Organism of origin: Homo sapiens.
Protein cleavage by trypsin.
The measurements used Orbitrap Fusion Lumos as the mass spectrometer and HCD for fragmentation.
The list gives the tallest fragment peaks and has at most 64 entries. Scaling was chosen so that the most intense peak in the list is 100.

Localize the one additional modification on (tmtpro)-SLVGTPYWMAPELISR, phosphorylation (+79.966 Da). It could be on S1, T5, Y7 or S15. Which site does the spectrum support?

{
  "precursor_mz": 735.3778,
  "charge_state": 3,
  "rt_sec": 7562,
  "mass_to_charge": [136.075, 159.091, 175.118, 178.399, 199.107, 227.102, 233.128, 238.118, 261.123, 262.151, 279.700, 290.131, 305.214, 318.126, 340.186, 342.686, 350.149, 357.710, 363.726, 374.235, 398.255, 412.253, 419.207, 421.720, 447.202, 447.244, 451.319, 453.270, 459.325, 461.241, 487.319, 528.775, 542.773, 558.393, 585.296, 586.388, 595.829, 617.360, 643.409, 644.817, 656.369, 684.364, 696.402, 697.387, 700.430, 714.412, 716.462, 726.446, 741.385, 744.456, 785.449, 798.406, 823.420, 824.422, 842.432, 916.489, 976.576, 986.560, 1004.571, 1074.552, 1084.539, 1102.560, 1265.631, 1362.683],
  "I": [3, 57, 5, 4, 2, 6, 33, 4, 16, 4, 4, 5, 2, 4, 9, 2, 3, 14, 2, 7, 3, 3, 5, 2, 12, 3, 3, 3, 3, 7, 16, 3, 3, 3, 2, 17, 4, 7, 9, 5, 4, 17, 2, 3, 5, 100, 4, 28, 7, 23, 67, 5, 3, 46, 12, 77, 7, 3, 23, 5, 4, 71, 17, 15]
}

site: S1 | peptide: (tmtpro)-S(ph)LVGTPYWMAPELISR. The ion evidence from b2 at 585.296, b3 at 684.364 and b4 at 741.385 matches a modified S1 and not a modification on T5. The assignment to S1 agrees with b3 at 684.364, y10 at 1265.631 and y11 at 1362.683, while the assignment to Y7 does not. Ion evidence (y6 at 714.412, y7 at 785.449 and y8 at 916.489) fits S1, not S15.

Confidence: 0.99
Ions assigned: Imm-Y = 136.08, Imm-W = 159.09, y1 = 175.12, int TP = 199.11, int PE = 227.10, int PY-CO = 233.13, int PY = 261.12, y2 = 262.15, int WM-CO = 290.13, intact tag = 305.21, int WM = 318.13, int PEL = 340.19, int YW = 350.15, y6²⁺ = 357.71, int PYW = 447.20, int PELI = 453.27, b2-H3PO4 = 487.32, b2 = 585.30, b3-H3PO4 = 586.39, y5 = 617.36, b4-H3PO4 = 643.41, a3 = 656.37, b3 = 684.36, y6-H2O = 696.40, y6-NH3 = 697.39, y6 = 714.41, b4 = 741.39, b5-H3PO4 = 744.46, y7 = 785.45, b5-H2O = 824.42, b5 = 842.43, y8 = 916.49, b7-H3PO4 = 1004.57, b7-H2O = 1084.54, precursor²⁺ = 1102.56, y10 = 1265.63, y11 = 1362.68